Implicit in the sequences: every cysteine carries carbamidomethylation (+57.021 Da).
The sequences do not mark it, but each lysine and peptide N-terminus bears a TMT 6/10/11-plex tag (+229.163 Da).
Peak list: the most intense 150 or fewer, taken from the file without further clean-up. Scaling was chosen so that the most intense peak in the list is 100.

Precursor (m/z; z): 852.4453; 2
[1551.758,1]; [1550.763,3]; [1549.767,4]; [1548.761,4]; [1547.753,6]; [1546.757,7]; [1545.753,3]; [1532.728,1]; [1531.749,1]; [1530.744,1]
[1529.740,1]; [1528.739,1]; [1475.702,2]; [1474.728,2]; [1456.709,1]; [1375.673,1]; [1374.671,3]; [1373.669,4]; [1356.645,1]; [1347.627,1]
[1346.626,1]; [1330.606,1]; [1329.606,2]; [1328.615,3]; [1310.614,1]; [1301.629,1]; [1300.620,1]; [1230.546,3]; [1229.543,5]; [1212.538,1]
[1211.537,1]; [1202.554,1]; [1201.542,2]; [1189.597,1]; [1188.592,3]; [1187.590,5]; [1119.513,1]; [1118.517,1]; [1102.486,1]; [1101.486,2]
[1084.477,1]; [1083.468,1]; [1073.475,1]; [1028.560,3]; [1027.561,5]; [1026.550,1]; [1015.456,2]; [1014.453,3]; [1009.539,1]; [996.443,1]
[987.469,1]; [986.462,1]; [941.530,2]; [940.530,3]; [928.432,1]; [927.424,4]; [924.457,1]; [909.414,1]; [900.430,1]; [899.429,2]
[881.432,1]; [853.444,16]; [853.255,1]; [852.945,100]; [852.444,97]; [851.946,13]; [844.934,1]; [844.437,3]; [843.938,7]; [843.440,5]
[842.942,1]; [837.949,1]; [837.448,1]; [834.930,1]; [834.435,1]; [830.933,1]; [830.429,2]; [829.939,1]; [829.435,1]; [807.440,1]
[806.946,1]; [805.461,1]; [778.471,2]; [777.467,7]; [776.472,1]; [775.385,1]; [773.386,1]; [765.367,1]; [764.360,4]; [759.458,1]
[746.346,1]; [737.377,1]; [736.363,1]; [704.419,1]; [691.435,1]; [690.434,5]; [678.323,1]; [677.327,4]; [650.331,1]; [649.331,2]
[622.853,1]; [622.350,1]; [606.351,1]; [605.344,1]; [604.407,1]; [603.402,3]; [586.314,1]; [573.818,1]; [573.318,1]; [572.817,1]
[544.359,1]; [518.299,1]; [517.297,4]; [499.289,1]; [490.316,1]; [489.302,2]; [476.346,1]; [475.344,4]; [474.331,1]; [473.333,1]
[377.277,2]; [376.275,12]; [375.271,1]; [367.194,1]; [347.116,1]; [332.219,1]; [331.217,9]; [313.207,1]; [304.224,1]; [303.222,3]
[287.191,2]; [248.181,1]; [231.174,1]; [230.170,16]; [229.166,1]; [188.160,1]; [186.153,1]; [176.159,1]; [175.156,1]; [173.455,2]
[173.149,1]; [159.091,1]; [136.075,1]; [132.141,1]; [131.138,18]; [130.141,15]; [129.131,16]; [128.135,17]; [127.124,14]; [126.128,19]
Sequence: TWCSYSSQVK, 0.99
Modifications: only the fixed ones
Molecular formula: C70[13C]8H120N16[15N]2O22S
Calculated monoisotopic mass: 1702.8754 Da
Mass error: +0.4 ppm
Share of listed intensity explained: 84%
Backbone bonds with an ion: 9 of 9
Interpreted peaks: 126.128: reporter ion, 127.124: reporter ion, 128.135: reporter ion, 129.131: reporter ion, 130.141: reporter ion, 131.138: reporter ion, 132.141: reporter ion 13C, 136.075: imm. Y, 159.091: imm. W, 230.170: tag ion, 231.174: tag ion 13C, 303.222: a1, 304.224: a1 13C, 331.217: b1, 332.219: b1 13C, 347.116: int(WC), 376.275: y1, 377.277: y1 13C, 475.344: y2, 476.346: y2 13C, 489.302: a2, 499.289: b2-H2O, 517.297: b2, 518.299: b2 13C, 603.402: y3, 604.407: y3 13C, 649.331: a3, 650.331: a3 13C, 677.327: b3, 690.434: y4, 691.435: y4 13C, 736.363: a4, 746.346: b4-H2O, 759.458: y5-H2O, 764.360: b4, 765.367: b4 13C, 777.467: y5, 778.471: y5 13C, 843.440: precursor-H2O++, 843.938: precursor-NH3++, 844.437: precursor-NH3++ 13C, 844.934: precursor-NH3++ 13C2, 852.444: precursor++, 852.945: precursor++ 13C, 853.444: precursor++ 13C2, 899.429: a5, 900.430: a5 13C, 909.414: b5-H2O, 927.424: b5, 928.432: b5 13C, 940.530: y6, 941.530: y6 13C, 986.462: a6, 987.469: a6 13C, 996.443: b6-H2O, 1014.453: b6, 1015.456: b6 13C, 1027.561: y7, 1028.560: y7 13C, 1083.468: b7-H2O, 1084.477: b7-H2O 13C, 1101.486: b7, 1102.486: b7 13C, 1187.590: y8, 1188.592: y8 13C, 1189.597: y8 13C2, 1201.542: a8, 1202.554: a8 13C, 1211.537: b8-H2O, 1212.538: b8-H2O 13C, 1229.543: b8, 1230.546: b8 13C, 1300.620: a9, 1301.629: a9 13C, 1310.614: b9-H2O, 1328.615: b9, 1356.645: y9-NH3, 1373.669: y9, 1374.671: y9 13C, 1375.673: y9 13C2

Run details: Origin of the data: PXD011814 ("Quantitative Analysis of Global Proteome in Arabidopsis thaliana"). Taxonomy: Arabidopsis thaliana. Recorded for this sample: material: seedling. Enzymatic digestion was performed using trypsin. The mass spectrometer used was Q Exactive, with HCD as the fragmentation method.